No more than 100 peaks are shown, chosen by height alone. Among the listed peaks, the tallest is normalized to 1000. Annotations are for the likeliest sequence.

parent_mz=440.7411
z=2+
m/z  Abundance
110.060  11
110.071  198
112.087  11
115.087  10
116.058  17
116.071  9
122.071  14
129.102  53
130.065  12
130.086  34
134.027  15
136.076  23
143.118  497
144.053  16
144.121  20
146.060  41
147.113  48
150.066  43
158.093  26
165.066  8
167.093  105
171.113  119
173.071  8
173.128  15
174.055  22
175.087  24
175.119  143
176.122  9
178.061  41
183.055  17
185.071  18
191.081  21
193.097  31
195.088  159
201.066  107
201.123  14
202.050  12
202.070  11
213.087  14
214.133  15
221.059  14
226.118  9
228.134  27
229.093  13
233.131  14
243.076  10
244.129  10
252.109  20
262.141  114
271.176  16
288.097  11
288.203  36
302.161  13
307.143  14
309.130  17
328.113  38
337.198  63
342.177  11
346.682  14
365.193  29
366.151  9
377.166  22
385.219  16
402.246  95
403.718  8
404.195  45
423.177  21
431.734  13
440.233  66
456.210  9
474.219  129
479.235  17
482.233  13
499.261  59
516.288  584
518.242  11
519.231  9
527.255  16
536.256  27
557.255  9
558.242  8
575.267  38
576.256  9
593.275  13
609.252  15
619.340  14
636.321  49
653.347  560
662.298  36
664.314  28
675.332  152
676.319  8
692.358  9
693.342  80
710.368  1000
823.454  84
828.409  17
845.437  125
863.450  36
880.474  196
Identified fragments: y6 at 710.368 | y4 at 516.288 | y5 at 653.347 | a2 at 143.118 | imm. H at 110.071 | precursor at 880.474 | int GH at 195.088 | y1 at 175.119 | b2 at 171.113 | int GH-CO at 167.093 | y3 at 402.246 | y7 at 823.454 | y6-NH3 at 693.342 | a4 at 337.198 | y4-NH3 at 499.261 | y5-NH3 at 636.321 | b6-H2O at 575.267 | y2 at 288.203 | b4 at 365.193 | b3 at 228.134 | y1-NH3 at 158.093 | int GHNN at 423.177 | a2 M+1 at 144.121 | int HN at 252.109 | b5 at 479.235 | int GHN at 309.130 | y3-NH3 at 385.219 | y2-NH3 at 271.176 | b6 at 593.275 | int NN at 229.093 | precursor-H2O 2+ at 431.734 | int NNI at 342.177 | imm. R-NH3 at 112.087 | y1 M+1 at 176.122 | int HNN at 366.151 | b6-NH3 at 576.256 | y7-NH3 2+ at 403.718
Sequence: GLGHNNIR [0.99]
Modified residues: none
Chemical formula: C36H61N15O11
Calculated mass: 879.4675 Da
Matched intensity: 71%
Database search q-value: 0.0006
Residues whose order the peaks leave open: none

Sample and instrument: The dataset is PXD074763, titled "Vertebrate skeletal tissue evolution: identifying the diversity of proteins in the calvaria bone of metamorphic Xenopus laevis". Source species: Xenopus laevis. Conditions of this sample: material: calvaria bone (frontoparietal); time: stage NF60 (metamorphic tadpole). Proteolytic enzyme: trypsin. The peptides were measured on Q Exactive HF-X. The software merged each recognised isotope cluster into one peak at charge 1.